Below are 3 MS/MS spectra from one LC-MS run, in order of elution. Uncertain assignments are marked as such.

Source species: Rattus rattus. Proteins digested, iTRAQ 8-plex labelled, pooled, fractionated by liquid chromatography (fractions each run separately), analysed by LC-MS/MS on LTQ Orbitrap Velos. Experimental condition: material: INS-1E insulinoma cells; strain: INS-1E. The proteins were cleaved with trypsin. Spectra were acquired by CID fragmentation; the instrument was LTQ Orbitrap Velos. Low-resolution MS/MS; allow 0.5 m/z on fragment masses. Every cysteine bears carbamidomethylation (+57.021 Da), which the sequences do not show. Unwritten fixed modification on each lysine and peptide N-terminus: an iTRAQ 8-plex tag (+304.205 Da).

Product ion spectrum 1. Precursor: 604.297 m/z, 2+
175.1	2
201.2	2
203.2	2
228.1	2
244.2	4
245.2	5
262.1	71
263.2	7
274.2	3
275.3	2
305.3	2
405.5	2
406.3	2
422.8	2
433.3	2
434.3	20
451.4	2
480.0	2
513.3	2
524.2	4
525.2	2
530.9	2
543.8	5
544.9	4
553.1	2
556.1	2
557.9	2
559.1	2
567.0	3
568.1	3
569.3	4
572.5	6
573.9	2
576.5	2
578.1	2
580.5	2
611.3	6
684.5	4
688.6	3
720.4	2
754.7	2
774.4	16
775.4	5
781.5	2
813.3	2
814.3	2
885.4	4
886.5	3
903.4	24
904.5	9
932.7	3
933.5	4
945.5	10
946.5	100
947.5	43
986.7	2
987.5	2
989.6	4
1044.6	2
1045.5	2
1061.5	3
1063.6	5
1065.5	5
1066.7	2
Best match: EYSFDSR
Probability correct: 0.65
Alternatives: none in contention
Peak assignments: 175.1 is y1 | 244.2 is y2-H2O | 245.2 is y2-NH3 | 262.1 is y2 | 406.3 is a1 | 434.3 is b1 | 524.2 is y4 | 525.2 is y4+i | 611.3 is y5 | 684.5 is b3 | 774.4 is y6 | 775.4 is y6+i | 946.5 is b5 | 947.5 is b5+i

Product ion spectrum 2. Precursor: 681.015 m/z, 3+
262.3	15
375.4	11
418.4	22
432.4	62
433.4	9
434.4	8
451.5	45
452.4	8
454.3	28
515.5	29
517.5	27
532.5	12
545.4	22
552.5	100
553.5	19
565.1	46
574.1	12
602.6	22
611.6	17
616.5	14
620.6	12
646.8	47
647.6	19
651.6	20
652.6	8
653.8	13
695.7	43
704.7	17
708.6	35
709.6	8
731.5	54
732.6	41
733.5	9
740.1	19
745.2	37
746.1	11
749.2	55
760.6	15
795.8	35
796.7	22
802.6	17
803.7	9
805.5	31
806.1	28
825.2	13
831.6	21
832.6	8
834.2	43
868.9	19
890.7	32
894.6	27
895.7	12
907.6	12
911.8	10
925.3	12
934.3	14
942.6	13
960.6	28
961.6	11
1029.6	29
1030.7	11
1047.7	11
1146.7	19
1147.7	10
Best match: unidentified

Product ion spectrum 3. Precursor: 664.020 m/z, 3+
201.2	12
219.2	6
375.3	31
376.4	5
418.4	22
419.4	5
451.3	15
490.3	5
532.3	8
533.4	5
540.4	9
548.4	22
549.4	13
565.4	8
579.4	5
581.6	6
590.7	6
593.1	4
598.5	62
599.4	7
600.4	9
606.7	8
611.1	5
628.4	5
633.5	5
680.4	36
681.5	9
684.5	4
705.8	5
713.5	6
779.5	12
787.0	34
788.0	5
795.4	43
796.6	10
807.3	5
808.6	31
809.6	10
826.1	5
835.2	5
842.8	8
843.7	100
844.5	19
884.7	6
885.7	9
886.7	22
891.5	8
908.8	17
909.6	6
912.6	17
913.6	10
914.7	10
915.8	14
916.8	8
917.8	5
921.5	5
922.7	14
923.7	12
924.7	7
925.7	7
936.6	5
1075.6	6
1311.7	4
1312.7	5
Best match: LFDDLKCDAER
Probability correct: 0.95
Alternatives: none in contention
Calculated mass: 1989.0451 Da
Peak assignments: 375.3 is y3 | 376.4 is y3+i | 418.4 is b1 | 419.4 is b1+i | 490.3 is y4 | 548.4 is b2-NH3 | 565.4 is b2 | 598.5 is y7^2 | 680.4 is b3 | 681.5 is b3+i | 713.5 is y9^2 | 787.0 is y10^2 | 795.4 is b4 | 796.6 is b4+i | 808.6 is b8^2 | 843.7 is b9^2 | 908.8 is b10^2